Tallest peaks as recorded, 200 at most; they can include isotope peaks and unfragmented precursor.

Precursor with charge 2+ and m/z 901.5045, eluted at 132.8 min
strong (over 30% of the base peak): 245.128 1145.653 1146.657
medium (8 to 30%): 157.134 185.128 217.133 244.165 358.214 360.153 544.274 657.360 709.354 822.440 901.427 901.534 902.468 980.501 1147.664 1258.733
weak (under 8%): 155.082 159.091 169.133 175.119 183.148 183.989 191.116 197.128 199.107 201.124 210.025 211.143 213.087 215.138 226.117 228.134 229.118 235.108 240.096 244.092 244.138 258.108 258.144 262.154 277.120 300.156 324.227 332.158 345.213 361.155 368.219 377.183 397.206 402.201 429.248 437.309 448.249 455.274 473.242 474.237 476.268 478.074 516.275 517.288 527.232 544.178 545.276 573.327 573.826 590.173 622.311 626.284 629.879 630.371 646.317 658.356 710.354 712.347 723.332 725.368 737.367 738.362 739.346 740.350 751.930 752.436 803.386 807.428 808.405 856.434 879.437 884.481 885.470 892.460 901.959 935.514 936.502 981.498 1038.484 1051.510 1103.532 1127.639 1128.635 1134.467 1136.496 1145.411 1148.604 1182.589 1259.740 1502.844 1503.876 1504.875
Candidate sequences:
  ALDPFLPILISNYTPK	very high
Modifications: none; Explained intensity: 62%; Backbone bonds with an ion: 11 of 15; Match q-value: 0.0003; Neutral mass: 1800.994 Da
Peak labels:
157.134,a2
183.148,internal LP-CO
185.128,b2
199.107,internal TP
201.124,internal IS
211.143,internal LP
213.087,internal DP
217.133,internal PF-CO
229.118,internal LD
244.165,y2
245.128,internal PF
300.156,b3
324.227,internal LPI
345.213,y3
358.214,internal PFL
360.153,internal DPF
361.155,internal DPF isotope
397.206,b4
437.309,internal LPIL
544.274,b5
545.276,b5 isotope
573.327,y10++
573.826,y10++ isotope
622.311,y5
629.879,y11++
657.360,b6
709.354,y6
710.354,y6 isotope
751.930,y13++
752.436,y13++ isotope
822.440,y7
935.514,y8
1127.639,y10-H2O
1128.635,y10-NH3
1145.653,y10
1146.657,y10 isotope
1147.664,y10 2nd isotope
1258.733,y11
1259.740,y11 isotope
1502.844,y13

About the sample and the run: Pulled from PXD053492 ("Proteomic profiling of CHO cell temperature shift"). Sample organism: Cricetulus griseus. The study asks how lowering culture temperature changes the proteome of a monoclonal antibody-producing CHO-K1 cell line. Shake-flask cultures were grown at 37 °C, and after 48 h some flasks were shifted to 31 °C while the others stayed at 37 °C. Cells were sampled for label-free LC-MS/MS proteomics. Sample conditions: strain: CHO-K1 (monoclonal antibody producing); material: cells; medium: SFM-II; treatment: temperature shift to 31 °C. The peptides result from digestion with trypsin. Spectra were recorded on Orbitrap Eclipse using HCD fragmentation.